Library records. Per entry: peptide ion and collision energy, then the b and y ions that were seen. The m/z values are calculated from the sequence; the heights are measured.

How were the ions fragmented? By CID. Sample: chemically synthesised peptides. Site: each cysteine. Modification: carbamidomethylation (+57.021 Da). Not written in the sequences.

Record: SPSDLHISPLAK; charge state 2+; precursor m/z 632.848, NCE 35
185.092	3	b2
218.150	10	y2
272.124	3	b3
319.151	1	b6 2+
331.234	4	y3
375.693	1	b7 2+
383.235	17	y7 2+
387.151	22	b4
419.209	2	b8 2+
428.287	63	y4
467.735	4	b9 2+
497.290	33	y9 2+
500.235	22	b5
515.319	95	y5
524.277	4	b10 2+
540.806	50	y10 2+
559.796	4	b11 2+
589.332	40	y11 2+
628.403	1	y6
637.294	14	b6
750.378	64	b7
765.462	100	y7
837.410	35	b8
878.546	35	y8
934.463	5	b9
993.573	27	y9
1047.547	19	b10
1080.605	22	y10
1118.584	34	b11
1177.658	1	y11

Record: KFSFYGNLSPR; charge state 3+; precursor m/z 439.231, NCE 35
138.589	1	b2 2+
175.119	2	y1
180.106	2	y3 2+
182.105	1	b3 2+
236.648	6	y4 2+
255.639	1	b4 2+
272.172	44	y2
276.171	3	b2
293.669	10	y5 2+
322.180	6	y6 2+
337.171	7	b5 2+
359.204	100	y3
363.203	2	b3
365.682	9	b6 2+
403.711	4	y7 2+
422.703	15	b7 2+
472.288	20	y4
477.246	2	y8 2+
479.245	81	b8 2+
510.271	18	b4
520.762	1	y9 2+
522.761	11	b9 2+
571.287	1	b10 2+
586.331	6	y5
594.296	2	y10 2+
643.352	4	y6
673.334	13	b5
730.356	9	b6
806.416	1	y7
844.399	17	b7
953.484	1	y8
957.483	1	b8
1044.515	1	b9

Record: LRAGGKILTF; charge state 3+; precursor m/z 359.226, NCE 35
166.086	21	y1
171.118	1	b3 2+
199.629	1	b4 2+
228.140	1	b5 2+
267.134	4	y2
270.192	2	b2
292.187	1	b6 2+
311.202	1	y5 2+
339.713	1	y6 2+
341.230	1	b3
348.729	1	b7 2+
368.224	1	y7 2+
380.218	1	y3
398.251	1	b4
403.742	1	y8 2+
405.271	8	b8 2+
455.272	1	b5
455.795	100	b9 2+
481.793	1	y9 2+
493.302	1	y4
583.367	1	b6
621.397	1	y5
678.419	1	y6
696.452	1	b7
735.440	1	y7
806.477	1	y8
809.536	1	b8

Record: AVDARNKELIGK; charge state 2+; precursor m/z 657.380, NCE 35
204.134	10	y2
286.140	2	b3
314.164	1	b6 2+
317.218	9	y3
344.224	1	y6 2+
357.177	1	b4
401.245	1	y7 2+
430.302	11	y4
442.733	2	b8 2+
499.275	7	b9 2+
513.278	5	b5
514.814	100	y9 2+
555.817	13	b10 2+
559.345	5	y5
572.328	5	y10 2+
584.328	14	b11 2+
627.321	8	b6
687.440	1	y6
755.416	10	b7
801.483	3	y7
884.458	13	b8
957.584	1	y8
997.543	17	b9
1028.621	1	y9
1110.627	28	b10
1143.648	2	y10
1167.648	5	b11

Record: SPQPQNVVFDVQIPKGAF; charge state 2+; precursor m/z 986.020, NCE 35
294.145	1	y3
313.151	1	b3
410.203	1	b4
422.240	4	y4
519.293	100	y5
538.262	5	b5
561.303	1	y10 2+
632.377	17	y6
652.305	3	b6
660.372	1	y12 2+
717.393	2	y13 2+
751.373	10	b7
760.435	7	y7
781.422	1	y14 2+
829.949	40	y15 2+
839.452	2	b15 2+
850.442	14	b8
859.504	24	y8
867.962	5	b16 2+
893.978	20	y16 2+
903.481	17	b17 2+
942.504	7	y17 2+
974.531	9	y9
997.510	3	b9
1112.537	20	b10
1121.599	30	y10
1211.605	14	b11
1220.667	34	y11
1319.736	7	y12
1339.664	16	b12
1433.779	7	y13
1452.748	76	b13
1549.801	1	b14
1561.837	1	y14
1658.890	32	y15
1677.896	1	b15
1734.917	1	b16
1786.949	1	y16

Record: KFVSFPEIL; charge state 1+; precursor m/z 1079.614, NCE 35
374.229	1	y3
375.239	3	b3
462.271	1	b4
471.281	13	y4
609.340	62	b5
618.350	7	y5
705.382	3	y6
706.392	2	b6
804.450	2	y7
835.435	16	b7
948.519	100	b8
951.519	3	y8

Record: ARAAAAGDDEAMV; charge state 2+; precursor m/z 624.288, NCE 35
228.146	1	b2
249.127	7	y2
285.161	1	b7 2+
299.183	1	b3
320.164	1	y3
370.220	3	b4
441.257	4	b5
449.206	1	y4
464.710	4	b10 2+
500.228	19	b11 2+
512.294	5	b6
564.233	1	y5
565.748	100	b12 2+
569.315	1	b7
679.260	1	y6
684.342	3	b8
736.282	2	y7
799.369	2	b9
807.319	4	y8
878.356	3	y9
928.412	7	b10
949.393	1	y10
999.449	36	b11
1020.430	1	y11
1130.490	4	b12

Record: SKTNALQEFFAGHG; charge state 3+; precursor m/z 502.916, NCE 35
159.095	1	b3 2+
171.082	1	y4 2+
213.098	4	y2
216.116	10	b4 2+
216.134	10	b2
244.616	4	y5 2+
270.120	15	y3
308.177	8	b6 2+
317.182	2	b3
318.150	13	y6 2+
341.157	36	y4
372.206	28	b7 2+
382.672	5	y7 2+
431.225	9	b4
436.727	31	b8 2+
446.701	43	y8 2+
488.225	100	y5
502.262	1	b5
503.243	1	y9 2+
510.261	6	b9 2+
538.762	2	y10 2+
583.796	12	b10 2+
595.783	2	y11 2+
615.346	28	b6
619.314	18	b11 2+
635.294	42	y6
646.307	12	y12 2+
647.825	5	b12 2+
710.354	2	y13 2+
716.354	6	b13 2+
743.405	11	b7
764.336	41	y7
872.447	11	b8
892.395	15	y8
1005.479	1	y9
1019.516	2	b9
1076.516	1	y10
1166.584	1	b10

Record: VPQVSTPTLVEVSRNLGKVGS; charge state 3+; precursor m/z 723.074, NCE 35
262.140	1	y3
325.187	10	b3
390.235	1	y4
415.746	1	y8 2+
424.255	8	b4
447.256	3	y5
459.262	1	y9 2+
508.796	1	y10 2+
511.287	3	b5
560.340	1	y6
573.317	3	y11 2+
612.335	2	b6
622.852	4	y12 2+
674.383	2	y7
679.394	4	y13 2+
709.388	1	b7
729.917	1	y14 2+
778.444	42	y15 2+
804.441	1	b15 2+
810.436	1	b8
828.968	19	y16 2+
860.983	4	b16 2+
872.484	100	y17 2+
889.494	4	b17 2+
917.516	3	y9
922.018	75	y18 2+
953.541	9	b18 2+
986.047	54	y19 2+
1003.076	1	b19 2+
1016.585	3	y10
1022.588	1	b10
1031.586	1	b20 2+
1034.573	5	y20 2+
1145.627	2	y11
1151.631	1	b11
1244.696	2	y12
1250.699	1	b12
1337.731	1	b13
1357.780	1	y13
1458.828	1	y14
1555.880	1	y15
1743.960	1	y17

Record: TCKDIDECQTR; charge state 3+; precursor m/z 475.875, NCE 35
138.587	1	y2 2+
175.119	8	y1
202.616	2	y3 2+
253.107	1	b4 2+
262.086	23	b2
276.167	36	y2
282.632	22	y4 2+
309.649	4	b5 2+
347.153	12	y5 2+
367.163	73	b6 2+
390.181	3	b3
404.225	86	y3
404.666	86	y6 2+
431.684	53	b7 2+
461.208	6	y7 2+
505.208	9	b4
511.700	16	b8 2+
518.722	4	y8 2+
564.256	100	y4
575.729	12	b9 2+
582.769	2	y9 2+
618.292	24	b5
662.785	44	y10 2+
693.298	45	y5
733.319	30	b6
808.325	11	y6
862.361	12	b7
921.409	1	y7
1022.392	2	b8
1036.436	2	y8
1150.450	1	b9